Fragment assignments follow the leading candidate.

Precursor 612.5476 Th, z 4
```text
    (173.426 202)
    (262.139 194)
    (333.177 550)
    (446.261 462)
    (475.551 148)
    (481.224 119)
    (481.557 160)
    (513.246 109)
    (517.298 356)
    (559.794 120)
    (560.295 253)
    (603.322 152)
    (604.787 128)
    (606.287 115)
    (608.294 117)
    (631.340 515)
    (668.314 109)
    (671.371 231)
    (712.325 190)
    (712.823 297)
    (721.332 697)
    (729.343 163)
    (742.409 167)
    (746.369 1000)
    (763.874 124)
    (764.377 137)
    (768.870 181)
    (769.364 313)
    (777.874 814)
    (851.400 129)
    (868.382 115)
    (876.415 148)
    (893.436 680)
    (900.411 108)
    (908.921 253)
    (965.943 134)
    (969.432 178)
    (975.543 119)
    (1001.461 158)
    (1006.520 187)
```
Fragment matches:
262.139,y2 +DK
333.177,y3 +A
446.261,y4 +I
517.298,y5 +A
631.340,y6 +N
746.369,y7 +D
893.436,y8 +F
1006.520,y9 +L
868.382,b8
969.432,b9 +T
721.332,b13 2+
481.224,b13 3+
777.874,b14 2+ +L
851.400,b15 2+ +F
908.921,b16 2+ +D
606.287,b16 3+
965.943,b17 2+ +N
1001.461,b18 2+ +A
729.343,b20 3+ +IA
876.415,y8-NH3
604.787,b11-NH3 2+
712.325,b13-H2O 2+
712.823,b13-NH3 2+
768.870,b14-H2O 2+
769.364,b14-NH3 2+
900.411,b16-NH3 2+
608.294,p-NH3 4+
481.557,b13 3+ M+1
Putative peptide: KVSHDDDATKQSELFDNAIADK (0.90)
Mass error: +0.0 ppm
Intensity explained: 82%
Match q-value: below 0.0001
From protein: D-ribose ABC transporter substrate-binding protein (WMQ36_02005, A0ABV1D021)
Protein's organism: Enterocloster hominis
Residues whose order the peaks leave open: K1-A8, K10-E13, D21-K22

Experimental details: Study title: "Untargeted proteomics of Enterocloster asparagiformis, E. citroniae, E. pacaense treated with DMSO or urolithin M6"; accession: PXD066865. Protease used: trypsin. Source instrument: Orbitrap Fusion.